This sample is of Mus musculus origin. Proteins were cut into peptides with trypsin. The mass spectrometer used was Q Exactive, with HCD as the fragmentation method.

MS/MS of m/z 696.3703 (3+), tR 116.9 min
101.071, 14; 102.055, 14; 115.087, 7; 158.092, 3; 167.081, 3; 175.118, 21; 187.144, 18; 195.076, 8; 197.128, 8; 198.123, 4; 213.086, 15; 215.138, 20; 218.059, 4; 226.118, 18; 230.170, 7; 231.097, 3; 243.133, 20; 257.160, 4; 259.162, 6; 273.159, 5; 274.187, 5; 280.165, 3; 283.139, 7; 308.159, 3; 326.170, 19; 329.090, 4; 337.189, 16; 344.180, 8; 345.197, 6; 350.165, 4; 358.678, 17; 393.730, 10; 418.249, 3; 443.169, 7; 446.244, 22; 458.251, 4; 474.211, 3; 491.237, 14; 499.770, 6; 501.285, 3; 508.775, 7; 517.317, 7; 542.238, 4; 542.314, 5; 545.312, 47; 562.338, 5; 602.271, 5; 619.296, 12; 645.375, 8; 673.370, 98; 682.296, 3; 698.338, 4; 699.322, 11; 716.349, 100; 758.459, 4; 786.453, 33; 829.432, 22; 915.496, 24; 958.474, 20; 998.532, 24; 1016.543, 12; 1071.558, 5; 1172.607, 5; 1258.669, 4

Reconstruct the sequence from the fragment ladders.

The 3+ precursor ion, m/z 696.3703, has neutral mass 2086.089 Da.

y series (read from the C-terminus; start 19.018, water plus a proton):
y1 175.118: +156.100 = R
y2 274.187: +99.069 = V
y4 491.237: +217.050 = perhaps C(+57.02) + G (order unknown)
y5 619.296: +128.059 = Q
y6 716.349: +97.053 = P
y7 829.432: +113.083 = L/I
y8 958.474: +129.042 = E
y9 1071.558: +113.084 = L/I
y10 1172.607: +101.049 = T
Gap between the last y ion and the whole peptide (MH+): 914.49 = a gap (residues unknown)

Beginning at a proton (1.007), read the b ions from the N-terminus:
b1 345.197: +344.190 = D with the terminal +229.16
b2 446.244: +101.047 = T
b3 545.312: +99.068 = V
b4 673.370: +128.058 = Q
b5 786.453: +113.083 = L/I
b6 915.496: +129.043 = E
b7 1016.543: +101.047 = T
b9 1258.669: +242.126 = perhaps E + L/I (order unknown)

Result: [TMT6plex]-DTVQLETLELPQ[gap 217.050]VR, incomplete where a mass is shown. I and L are not distinguished.

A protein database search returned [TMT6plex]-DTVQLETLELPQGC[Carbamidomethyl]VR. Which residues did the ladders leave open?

- GC[Carbamidomethyl]: calculated 217.052, observed 217.050
The peptide's calculated mass is 2086.093 Da.

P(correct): 99%
What each peak is: 101.071 immonium Q | 102.055 immonium E | 158.092 y1-NH3 | 175.118 y1 | 187.144 internal TL-CO | 197.128 internal TL-H2O | 198.123 internal PQ-CO | 213.086 internal ET-H2O | 215.138 internal TL | 218.059 internal GC[Carbamidomethyl] | 226.118 internal PQ | 230.170 cleaved tag | 231.097 internal ET | 243.133 internal LE | 257.160 y2-NH3 | 274.187 y2 | 283.139 internal PQG | 326.170 internal LET-H2O | 344.180 internal LET | 345.197 b1 | 350.165 y6-NH3++ | 358.678 y6++ | 418.249 a2 | 443.169 internal PQGC[Carbamidomethyl] | 446.244 b2 | 474.211 y4-NH3 | 491.237 y4 | 517.317 a3 | 542.238 internal PQGC[Carbamidomethyl]V | 545.312 b3 | 602.271 y5-NH3 | 619.296 y5 | 645.375 a4 | 673.370 b4 | 699.322 y6-NH3 | 716.349 y6 | 758.459 a5 | 786.453 b5 | 829.432 y7 | 915.496 b6 | 958.474 y8 | 998.532 b7-H2O | 1016.543 b7 | 1071.558 y9 | 1172.607 y10 | 1258.669 b9